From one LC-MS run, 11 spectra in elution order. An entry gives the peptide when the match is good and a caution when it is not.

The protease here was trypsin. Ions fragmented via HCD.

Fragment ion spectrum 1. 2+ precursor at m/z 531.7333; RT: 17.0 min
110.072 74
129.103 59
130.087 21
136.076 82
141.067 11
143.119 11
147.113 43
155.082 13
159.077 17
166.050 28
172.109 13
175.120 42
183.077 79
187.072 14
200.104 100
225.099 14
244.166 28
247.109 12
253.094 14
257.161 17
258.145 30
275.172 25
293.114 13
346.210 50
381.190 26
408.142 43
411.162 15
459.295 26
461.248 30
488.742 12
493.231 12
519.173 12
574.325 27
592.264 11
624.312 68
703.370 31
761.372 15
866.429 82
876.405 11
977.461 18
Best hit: GEDHYNTAR
Match probability: 99%
PTMs: none
Molecular formula: C43H63N15O17
Precursor mass error: -0.6 ppm
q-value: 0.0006
Stretches of unproven order: G1-E2, N6-A8
Fragment assignments: 136.076 = imm. Y, 110.072 = imm. H, 624.312 = y5, 175.120 = y1, 461.248 = y4, 381.190 = y6^2, 159.077 = a2, 761.372 = y6, 187.072 = b2, 876.405 = y7

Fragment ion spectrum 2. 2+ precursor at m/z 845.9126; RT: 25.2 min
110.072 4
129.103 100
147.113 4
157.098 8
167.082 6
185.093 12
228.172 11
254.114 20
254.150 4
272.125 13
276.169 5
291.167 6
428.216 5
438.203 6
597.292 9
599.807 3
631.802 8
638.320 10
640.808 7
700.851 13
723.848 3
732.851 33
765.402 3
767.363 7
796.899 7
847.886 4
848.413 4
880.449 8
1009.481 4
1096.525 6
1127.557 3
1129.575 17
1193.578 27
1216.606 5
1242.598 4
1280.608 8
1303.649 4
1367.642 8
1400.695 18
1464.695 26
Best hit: NPVHN(deam)GHALLMNDTR via the M+1 peak
Match probability: 40%
Fragment assignments: 276.169 = y2, 110.072 = imm. H, 1242.598 = y11, 1127.557 = y10

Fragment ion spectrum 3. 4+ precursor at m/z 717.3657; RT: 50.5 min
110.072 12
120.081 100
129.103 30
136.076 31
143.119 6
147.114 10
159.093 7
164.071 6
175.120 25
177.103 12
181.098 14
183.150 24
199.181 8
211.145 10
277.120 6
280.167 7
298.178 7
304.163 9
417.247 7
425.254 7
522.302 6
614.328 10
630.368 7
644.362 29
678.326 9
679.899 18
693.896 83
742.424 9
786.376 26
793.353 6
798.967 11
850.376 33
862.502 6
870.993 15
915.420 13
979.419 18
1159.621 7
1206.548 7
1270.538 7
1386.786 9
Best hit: KVGYNPDK(me3)VPFVPISGFEGDNM(ox)IER
Match probability: 80%
Fragment assignments: 120.081 = imm. F, 693.896 = b12^2, 850.376 = y7, 136.076 = imm. Y, 644.362 = b11^2, 786.376 = y7-CH4SO, 175.120 = y1, 979.419 = y8, 870.993 = b16^2, 915.420 = y8-CH4SO, 798.967 = b14^2, 211.145 = b2-NH3, 614.328 = y5-CH4SO, 304.163 = y2, 1386.786 = b12, 678.326 = y5, 742.424 = b13^2, 298.178 = internal-PIS, 1206.548 = y11-CH4SO, 417.247 = y3, 1270.538 = y11, 280.167 = internal-PIS-H2O, 522.302 = b9^2, 793.353 = y6, 277.120 = internal-FE

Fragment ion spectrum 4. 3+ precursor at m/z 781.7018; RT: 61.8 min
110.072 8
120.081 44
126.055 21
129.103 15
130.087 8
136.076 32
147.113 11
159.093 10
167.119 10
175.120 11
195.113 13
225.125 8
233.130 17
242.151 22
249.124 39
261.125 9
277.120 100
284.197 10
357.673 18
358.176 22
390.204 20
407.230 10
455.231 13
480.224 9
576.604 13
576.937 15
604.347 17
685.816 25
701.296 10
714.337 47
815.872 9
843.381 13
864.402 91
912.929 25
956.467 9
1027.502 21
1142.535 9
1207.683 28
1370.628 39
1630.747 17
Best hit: FELQPPPYPMDALEPHMSSR via the M+1 peak
Match probability: 98%
PTMs: none
Molecular formula: C105H156N26O31S2
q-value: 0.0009
Stretches of unproven order: F1-E2, P7-Y8, P9-M10, P15-H16, M17-S19
Fragment assignments: 277.120 = b2, 864.402 = y15^2, 714.337 = y6, 120.081 = imm. F, 249.124 = a2, 1370.628 = y12, 136.076 = imm. Y, 685.816 = y12^2, 912.929 = y16^2, 358.176 = internal-PPY, 242.151 = internal-LQ, 1027.502 = y9, 390.204 = b3, 357.673 = y6^2, 233.130 = internal-PY-CO, 1630.747 = y14, 195.113 = internal-PP, 843.381 = y7, 455.231 = internal-PPPY, 175.120 = y1, 701.296 = internal-PPYPMD, 167.119 = internal-PP-CO, 1142.535 = y10, 261.125 = internal-PY, 956.467 = y8, 480.224 = y4, 815.872 = y14^2, 110.072 = imm. H

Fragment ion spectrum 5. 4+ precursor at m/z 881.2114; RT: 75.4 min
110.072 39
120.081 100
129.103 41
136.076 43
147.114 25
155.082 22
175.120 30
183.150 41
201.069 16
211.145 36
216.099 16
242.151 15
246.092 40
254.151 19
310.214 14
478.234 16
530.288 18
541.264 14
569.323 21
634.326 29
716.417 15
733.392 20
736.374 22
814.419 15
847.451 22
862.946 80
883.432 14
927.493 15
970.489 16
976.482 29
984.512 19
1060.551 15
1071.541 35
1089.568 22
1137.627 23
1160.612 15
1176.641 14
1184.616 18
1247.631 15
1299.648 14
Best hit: MNPLVSVLHLYDVVNTPGVTADISHMNTGAVVR via the M+2 peak
Match probability: 90%
PTMs: none
Molecular formula: C154H251N43O47S2
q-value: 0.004
Stretches of unproven order: M1-N2, P3-V14, N15-T16, G18-V19, T20-A21, M26-V32
Fragment assignments: 862.946 = y17^2, 136.076 = imm. Y, 183.150 = internal-PL-CO, 246.092 = b2, 110.072 = imm. H, 211.145 = internal-PL, 1071.541 = y10, 175.120 = y1, 736.374 = y14^2, 155.082 = internal-PG, 847.451 = y8, 254.151 = internal-PGV, 984.512 = y9, 1184.616 = y11, 216.099 = internal-NT, 970.489 = y19^2, 1060.551 = y21-H2O^2, 814.419 = y16^2, 541.264 = internal-PGVTAD, 310.214 = internal-PLV, 1299.648 = y12

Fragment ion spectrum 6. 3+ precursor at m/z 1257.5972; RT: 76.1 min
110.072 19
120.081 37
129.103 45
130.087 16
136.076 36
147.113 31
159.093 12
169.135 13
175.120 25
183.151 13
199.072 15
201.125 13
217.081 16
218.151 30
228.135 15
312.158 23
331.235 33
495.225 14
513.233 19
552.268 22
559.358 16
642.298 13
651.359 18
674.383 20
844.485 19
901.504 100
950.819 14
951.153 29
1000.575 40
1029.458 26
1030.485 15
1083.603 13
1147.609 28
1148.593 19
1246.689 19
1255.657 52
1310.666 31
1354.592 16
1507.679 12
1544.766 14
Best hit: ESINSFQGVLDGKYDDLSEQSFYM(ox)VGGIDEVIAK via the M+1 peak
Match probability: 85%
PTMs: oxidation on M24
Molecular formula: C166H253N39O59S
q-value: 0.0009
Stretches of unproven order: E1-S2, I3-Q20, S21-F22, G27-I28, D29-V31
Fragment assignments: 901.504 = y9, 129.103 = y1-H2O, 1000.575 = y10, 120.081 = imm. F, 136.076 = imm. Y, 331.235 = y3, 1310.666 = y12, 147.113 = y1, 218.151 = y2, 1147.609 = y11, 312.158 = b3-H2O, 674.383 = y6, 844.485 = y8, 513.233 = b5-H2O, 217.081 = b2, 130.087 = y1-NH3, 199.072 = b2-H2O, 228.135 = internal-IN, 1544.766 = y14, 201.125 = y2-NH3

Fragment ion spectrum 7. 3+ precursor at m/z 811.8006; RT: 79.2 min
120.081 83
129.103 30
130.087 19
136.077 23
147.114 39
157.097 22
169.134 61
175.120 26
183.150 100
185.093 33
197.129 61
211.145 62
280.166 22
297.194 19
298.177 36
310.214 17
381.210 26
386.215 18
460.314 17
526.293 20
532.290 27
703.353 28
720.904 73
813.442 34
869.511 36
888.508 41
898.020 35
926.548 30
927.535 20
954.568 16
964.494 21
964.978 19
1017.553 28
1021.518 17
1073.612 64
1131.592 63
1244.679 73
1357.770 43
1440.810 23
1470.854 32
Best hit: PLSVELGPGILGNIFDGIQRPLK
Match probability: 90%
PTMs: none
Molecular formula: C112H185N29O31
Precursor mass error: +0.3 ppm
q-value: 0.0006
Stretches of unproven order: P1-L2, V4-E5, P8-I10, G12-I14, D16-L22
Fragment assignments: 183.150 = a2, 120.081 = imm. F, 1073.612 = y9, 211.145 = b2, 1357.770 = y12, 147.114 = y1, 298.177 = b3, 869.511 = y16^2, 898.020 = y17^2, 1470.854 = y13, 129.103 = y1-H2O, 926.548 = y8, 280.166 = b3-H2O, 526.293 = b5, 130.087 = y1-NH3, 954.568 = y18^2

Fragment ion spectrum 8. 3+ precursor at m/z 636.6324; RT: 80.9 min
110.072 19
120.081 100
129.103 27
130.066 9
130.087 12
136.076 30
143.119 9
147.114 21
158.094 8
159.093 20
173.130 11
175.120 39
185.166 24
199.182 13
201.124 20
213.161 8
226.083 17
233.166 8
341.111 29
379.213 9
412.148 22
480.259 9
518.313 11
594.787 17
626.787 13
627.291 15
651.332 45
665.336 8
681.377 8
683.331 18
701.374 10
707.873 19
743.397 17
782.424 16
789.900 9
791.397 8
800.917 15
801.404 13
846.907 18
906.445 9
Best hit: ENDALLIFDEVM(ox)TGFR plus a sodium ion in place of a proton (+21.982 Da), site not determined
Match probability: 40%
Fragment assignments: 120.081 = imm. F, 651.332 = y11-CH4SO^2, 175.120 = y1, 341.111 = b3-H2O, 412.148 = b4-H2O, 683.331 = y11^2, 226.083 = b2-H2O, 594.787 = y10-CH4SO^2, 627.291 = y5, 626.787 = y10^2, 480.259 = y4, 379.213 = y3, 158.094 = y1-NH3

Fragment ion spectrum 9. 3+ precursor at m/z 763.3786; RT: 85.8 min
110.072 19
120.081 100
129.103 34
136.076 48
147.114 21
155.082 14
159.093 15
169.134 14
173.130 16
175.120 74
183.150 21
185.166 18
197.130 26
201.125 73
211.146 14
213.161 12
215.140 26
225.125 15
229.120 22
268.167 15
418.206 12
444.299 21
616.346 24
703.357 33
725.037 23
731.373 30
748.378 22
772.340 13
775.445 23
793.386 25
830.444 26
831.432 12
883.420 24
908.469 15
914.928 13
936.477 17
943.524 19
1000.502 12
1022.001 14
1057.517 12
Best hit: DITLGFVDLLRDDFVEQDR + a sodium ion in place of a proton (+21.982 Da) (site open)
Match probability: 35%
Fragment assignments: 120.081 = imm. F, 175.120 = y1, 201.125 = a2, 703.357 = y11^2, 215.140 = internal-IT, 197.130 = internal-IT-H2O, 793.386 = y6, 883.420 = b8, 725.037 = y18^3, 748.378 = b13^2, 229.120 = b2, 1022.001 = y17-NH3^2, 914.928 = y15-NH3^2, 418.206 = y3, 1057.517 = b18^2

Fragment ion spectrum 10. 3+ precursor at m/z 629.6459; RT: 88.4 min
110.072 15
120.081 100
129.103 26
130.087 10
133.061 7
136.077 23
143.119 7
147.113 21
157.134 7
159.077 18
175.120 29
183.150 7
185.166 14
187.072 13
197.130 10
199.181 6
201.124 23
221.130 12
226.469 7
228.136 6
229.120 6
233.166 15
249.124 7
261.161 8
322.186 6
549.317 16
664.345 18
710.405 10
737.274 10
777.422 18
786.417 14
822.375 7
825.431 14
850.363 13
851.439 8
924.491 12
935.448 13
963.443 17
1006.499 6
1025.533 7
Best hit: DAEGQDVLLFIDNIFR and a sodium ion in place of a proton (+21.982 Da), position not fixed by the fragments
Match probability: 90%
Fragment assignments: 120.081 = imm. F, 175.120 = y1, 201.124 = internal-ID-CO, 159.077 = a2, 664.345 = y5, 777.422 = y6, 963.443 = b9, 549.317 = y4, 233.166 = internal-LF-CO, 786.417 = y13^2, 935.448 = a9, 187.072 = b2, 850.363 = b8, 924.491 = y7, 737.274 = b7, 261.161 = internal-LF, 228.136 = internal-NI, 229.120 = internal-ID, 322.186 = y2

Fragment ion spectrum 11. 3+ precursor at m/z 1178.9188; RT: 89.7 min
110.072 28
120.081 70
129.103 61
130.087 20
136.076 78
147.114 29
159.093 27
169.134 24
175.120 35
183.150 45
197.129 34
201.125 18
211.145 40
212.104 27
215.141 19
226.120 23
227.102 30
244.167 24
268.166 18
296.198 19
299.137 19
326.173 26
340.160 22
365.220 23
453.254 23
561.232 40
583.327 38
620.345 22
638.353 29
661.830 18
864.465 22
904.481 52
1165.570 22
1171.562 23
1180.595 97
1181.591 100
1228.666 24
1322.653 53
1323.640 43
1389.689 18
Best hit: not identified